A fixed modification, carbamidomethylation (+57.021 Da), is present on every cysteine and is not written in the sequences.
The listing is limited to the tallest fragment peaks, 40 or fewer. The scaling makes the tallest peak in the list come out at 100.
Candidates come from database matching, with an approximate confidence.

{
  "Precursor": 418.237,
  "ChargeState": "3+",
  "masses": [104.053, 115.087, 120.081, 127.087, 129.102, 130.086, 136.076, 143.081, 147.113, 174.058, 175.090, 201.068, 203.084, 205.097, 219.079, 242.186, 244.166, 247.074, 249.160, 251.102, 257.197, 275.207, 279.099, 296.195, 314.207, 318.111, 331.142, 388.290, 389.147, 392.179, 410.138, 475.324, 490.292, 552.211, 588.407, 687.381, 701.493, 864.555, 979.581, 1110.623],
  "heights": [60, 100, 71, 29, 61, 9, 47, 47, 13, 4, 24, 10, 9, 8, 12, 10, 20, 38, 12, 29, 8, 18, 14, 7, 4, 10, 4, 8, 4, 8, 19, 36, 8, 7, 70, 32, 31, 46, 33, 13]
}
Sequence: AAMDYILSIKK
Conf.: 99%
Formula: C57H97N13O16S | Calculated mass: 1251.6897 Da | Backbone bonds with an ion: 9 of 10 | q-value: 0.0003 | Protein: TCTP domain-containing protein (NEMVEDRAFT_v1g132059, A7SUA9) | Organism: Nematostella vectensis | Observed mass: 1251.689 Da
Matched peaks:
y1	147.113
y2	275.207
y3	388.290
y4	475.324
y5	588.407
y6	701.493
y7	864.555
y8	979.581
y8++	490.292
y9	1110.623
b2	143.081
b4	389.147
b5	552.211
y1-H2O	129.102
y1-NH3	130.086
y2-H2O	257.197
a2	115.087
internal-AM-CO	175.090
internal-AM	203.084
internal-MD-CO	219.079
internal-IK	242.186
internal-MD	247.074
internal-DY-CO	251.102
internal-DY	279.099
internal-ILS-H2O	296.195
internal-ILS	314.207
internal-AMD	318.111
internal-DYI	392.179
internal-MDY	410.138
imm. M	104.053
imm. Y	136.076

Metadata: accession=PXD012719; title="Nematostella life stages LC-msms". The sample under study is from Nematostella vectensis. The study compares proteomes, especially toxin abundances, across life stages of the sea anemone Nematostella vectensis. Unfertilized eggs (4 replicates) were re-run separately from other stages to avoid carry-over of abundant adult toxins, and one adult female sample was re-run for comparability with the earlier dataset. Protease: trypsin. Source instrument: Q Exactive. Multiply charged fragments may be listed at their singly charged m/z, since the data were charge-deconvoluted.